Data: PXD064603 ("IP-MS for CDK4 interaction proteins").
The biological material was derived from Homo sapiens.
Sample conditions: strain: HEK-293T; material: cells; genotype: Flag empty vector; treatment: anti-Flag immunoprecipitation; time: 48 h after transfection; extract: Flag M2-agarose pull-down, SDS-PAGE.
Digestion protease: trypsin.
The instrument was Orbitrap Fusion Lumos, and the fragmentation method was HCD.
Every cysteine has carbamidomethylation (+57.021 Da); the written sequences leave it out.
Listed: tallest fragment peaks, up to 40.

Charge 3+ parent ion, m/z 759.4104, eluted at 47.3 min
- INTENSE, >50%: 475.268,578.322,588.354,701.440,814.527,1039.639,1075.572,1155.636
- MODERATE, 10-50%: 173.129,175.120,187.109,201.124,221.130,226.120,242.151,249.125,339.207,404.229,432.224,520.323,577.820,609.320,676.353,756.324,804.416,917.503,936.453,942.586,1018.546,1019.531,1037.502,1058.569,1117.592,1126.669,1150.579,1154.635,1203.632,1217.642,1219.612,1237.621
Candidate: VSDDEYKVTISPQLLLATQR
P(correct): 99%
Modifications: none; Chemical formula: C100H166N26O34; Precursor mass error: +1.5 ppm; Intensity explained: 43%; Cleavages seen: 11 of 19; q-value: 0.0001; Source protein: Metal transporter CNNM3 (CNNM3, Q8NE01); Residues: 483-502; Taxon: Homo sapiens
Assigned peaks: 175.120 (y1) | 404.229 (y3) | 475.268 (y4) | 588.354 (y5) | 701.440 (y6) | 814.527 (y7) | 942.586 (y8) | 1039.639 (y9) | 520.323 (y9^2) | 1126.669 (y10) | 187.109 (b2) | 1037.502 (b9) | 1150.579 (b10) | 1237.621 (b11) | 339.207 (int PQL)